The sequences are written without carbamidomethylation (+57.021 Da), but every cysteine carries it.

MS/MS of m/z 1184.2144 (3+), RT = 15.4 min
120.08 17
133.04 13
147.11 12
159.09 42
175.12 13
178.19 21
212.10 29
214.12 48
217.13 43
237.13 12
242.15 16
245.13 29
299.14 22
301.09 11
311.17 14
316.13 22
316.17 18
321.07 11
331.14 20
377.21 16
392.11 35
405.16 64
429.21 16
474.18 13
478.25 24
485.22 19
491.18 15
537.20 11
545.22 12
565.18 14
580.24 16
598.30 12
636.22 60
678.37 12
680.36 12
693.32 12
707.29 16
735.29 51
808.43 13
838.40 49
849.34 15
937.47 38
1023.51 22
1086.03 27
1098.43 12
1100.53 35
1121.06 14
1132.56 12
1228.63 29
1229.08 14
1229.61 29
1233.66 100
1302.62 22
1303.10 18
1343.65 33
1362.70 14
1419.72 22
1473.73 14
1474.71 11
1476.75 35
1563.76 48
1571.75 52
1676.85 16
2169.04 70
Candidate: VNPFCCAVFSEAPNSWIVEDKYVCSLTTEK [probable, 90%]
Chemical formula: C157H236N38O50S3
Theoretical neutral mass: 3549.6255 Da
Intensity explained: 47%
Precursor neutral mass: 3549.621 Da
What each peak is: 120.08: Imm-F; 133.04: Imm-C(cam); 147.11: y1; 159.09: Imm-W; 214.12: b2; 299.14: internal PNS; 311.17: b3; 331.14: internal CAV; 377.21: y3; 392.11: internal CCA; 405.16: internal PFC; 478.25: y4; 485.22: internal PNSW; 491.18: internal CCAV; 598.30: internal PNSWI; 678.37: y6; 735.29: internal PFCCAV; 838.40: y7; 849.34: b7; 937.47: y8; 1100.53: y9; 1228.63: y10; 1343.65: y11; 1571.75: y13; 2169.04: y18

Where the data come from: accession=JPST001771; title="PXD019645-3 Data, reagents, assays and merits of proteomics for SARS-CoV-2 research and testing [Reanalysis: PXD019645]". Conditions of this sample: material: cells. Peptides were produced with trypsin as the protease. The mass spectrometer was Orbitrap Fusion Lumos.